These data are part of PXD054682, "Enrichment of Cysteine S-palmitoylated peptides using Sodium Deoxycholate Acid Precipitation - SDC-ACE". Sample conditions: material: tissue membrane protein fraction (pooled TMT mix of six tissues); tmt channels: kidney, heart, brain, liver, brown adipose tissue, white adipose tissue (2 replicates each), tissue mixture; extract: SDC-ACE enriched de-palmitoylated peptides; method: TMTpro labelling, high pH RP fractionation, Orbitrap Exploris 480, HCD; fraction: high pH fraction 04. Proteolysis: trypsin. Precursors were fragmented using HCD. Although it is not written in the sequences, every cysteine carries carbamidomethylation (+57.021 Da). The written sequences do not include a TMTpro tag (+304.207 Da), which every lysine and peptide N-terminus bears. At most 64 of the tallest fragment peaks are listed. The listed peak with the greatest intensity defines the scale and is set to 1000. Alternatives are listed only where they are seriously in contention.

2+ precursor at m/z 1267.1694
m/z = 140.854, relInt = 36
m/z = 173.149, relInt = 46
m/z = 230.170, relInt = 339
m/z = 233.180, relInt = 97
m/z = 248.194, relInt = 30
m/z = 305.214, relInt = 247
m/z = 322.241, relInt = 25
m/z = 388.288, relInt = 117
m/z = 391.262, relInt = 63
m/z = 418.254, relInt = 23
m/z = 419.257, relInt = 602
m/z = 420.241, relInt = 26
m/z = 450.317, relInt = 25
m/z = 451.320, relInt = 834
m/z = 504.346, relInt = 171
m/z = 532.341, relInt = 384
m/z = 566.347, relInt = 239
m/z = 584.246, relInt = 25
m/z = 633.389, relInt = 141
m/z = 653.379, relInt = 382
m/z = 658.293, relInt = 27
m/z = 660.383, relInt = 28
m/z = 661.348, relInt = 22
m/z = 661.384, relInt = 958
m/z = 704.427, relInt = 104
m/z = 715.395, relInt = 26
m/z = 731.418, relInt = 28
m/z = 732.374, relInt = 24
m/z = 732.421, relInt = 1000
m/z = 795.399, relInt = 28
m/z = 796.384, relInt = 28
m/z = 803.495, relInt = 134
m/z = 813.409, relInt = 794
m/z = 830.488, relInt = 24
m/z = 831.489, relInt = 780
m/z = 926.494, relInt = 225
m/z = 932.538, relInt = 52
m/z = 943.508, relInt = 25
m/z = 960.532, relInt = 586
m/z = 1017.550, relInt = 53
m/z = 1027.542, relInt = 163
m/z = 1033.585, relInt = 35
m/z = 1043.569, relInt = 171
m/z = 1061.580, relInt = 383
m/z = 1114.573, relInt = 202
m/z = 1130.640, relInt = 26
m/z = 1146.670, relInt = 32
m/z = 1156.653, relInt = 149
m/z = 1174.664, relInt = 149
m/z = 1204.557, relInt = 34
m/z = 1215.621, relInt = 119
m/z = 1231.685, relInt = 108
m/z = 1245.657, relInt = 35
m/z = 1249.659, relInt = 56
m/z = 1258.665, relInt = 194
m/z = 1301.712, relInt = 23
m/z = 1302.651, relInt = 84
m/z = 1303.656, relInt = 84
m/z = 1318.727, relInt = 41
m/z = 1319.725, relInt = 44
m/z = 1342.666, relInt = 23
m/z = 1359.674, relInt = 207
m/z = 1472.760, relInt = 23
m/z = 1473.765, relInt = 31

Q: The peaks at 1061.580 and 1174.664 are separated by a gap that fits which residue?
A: They sit 113.084 apart, and that matches leucine or isoleucine (L/I) (residue mass 113.084).

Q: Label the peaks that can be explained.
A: y(1) at 451.32 | y(2) at 566.35 | y(3) at 653.38 | y(4) at 813.41 | y(5) at 926.49 | y(6) at 1027.54 | y(7) at 1114.57 | y(8) at 1215.62 | y(9) at 1302.65 | y(10) at 1359.67 | y(11) at 1472.76 | b(1) at 419.26 | b(2) at 532.34 | b(3) at 661.38 | b(4) at 732.42 | b(5) at 831.49 | b(6) at 960.53 | b(7) at 1061.58 | b(8) at 1174.66 | b(9) at 1231.69 | b(10) at 1318.73 | y(4)-H2O at 795.40 | y(4)-NH3 at 796.38 | b(4)-NH3 at 715.40 | b(6)-NH3 at 943.51 | b(7)-H2O at 1043.57 | b(8)-H2O at 1156.65 | a(1) at 391.26 | a(2) at 504.35 | a(3) at 633.39 | a(4) at 704.43 | a(5) at 803.50 | a(6) at 932.54 | a(7) at 1033.59 | a(8) at 1146.67 | parent-NH3++ at 1258.67 | cleaved tag at 305.21 | y(9) M+1 at 1303.66 | b(10) M+1 at 1319.73 | y(11) M+1 at 1473.77

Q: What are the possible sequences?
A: NLEAVETLGSTSTICSDK
Assignment confidence: 0.99
Other candidates: none found